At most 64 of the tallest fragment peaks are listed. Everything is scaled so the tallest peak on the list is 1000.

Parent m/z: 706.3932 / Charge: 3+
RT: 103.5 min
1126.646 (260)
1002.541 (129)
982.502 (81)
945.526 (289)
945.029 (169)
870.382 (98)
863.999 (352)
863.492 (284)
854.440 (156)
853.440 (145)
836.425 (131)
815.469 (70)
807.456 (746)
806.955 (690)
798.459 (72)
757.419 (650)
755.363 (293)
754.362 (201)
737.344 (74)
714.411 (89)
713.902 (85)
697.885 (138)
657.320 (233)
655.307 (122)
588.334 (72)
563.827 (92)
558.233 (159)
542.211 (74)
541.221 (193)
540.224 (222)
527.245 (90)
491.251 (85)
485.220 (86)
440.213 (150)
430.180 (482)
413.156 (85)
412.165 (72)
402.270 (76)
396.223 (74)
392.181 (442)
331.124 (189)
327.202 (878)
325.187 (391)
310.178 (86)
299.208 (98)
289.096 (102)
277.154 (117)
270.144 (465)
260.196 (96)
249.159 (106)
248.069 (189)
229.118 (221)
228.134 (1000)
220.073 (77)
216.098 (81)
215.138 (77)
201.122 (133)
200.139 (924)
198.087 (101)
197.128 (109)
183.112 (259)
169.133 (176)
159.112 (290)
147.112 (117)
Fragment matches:
147.112: y1 +K
260.196: y2 +L
402.270: y4 +AA
588.334: y6 +AD
815.469: y8 +NL
713.902: y14^2
757.419: y15^2 +S
806.955: y16^2 +V
863.492: y17^2 +L
945.029: y18^2 +Y
1002.541: y19^2 +D
229.118: b2 +LD
392.181: b3 +Y
201.122: a2
270.144: int PTA
327.202: int VNL
491.251: int DYLV
807.456: y16^2+i
863.999: y17^2+i
945.526: y18^2+i
Match: LDYLVSSRPTAVNLADAALK
Confidence: 99%
Explained intensity: 42%
Bond coverage: 11 of 19
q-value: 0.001
Order taken from the database: S7-V12, N13-L14, A15-D16

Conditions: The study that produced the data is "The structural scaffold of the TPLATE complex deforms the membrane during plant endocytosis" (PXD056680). In terms of species, the sample is from Arabidopsis thaliana. Enzyme used for proteolysis: trypsin.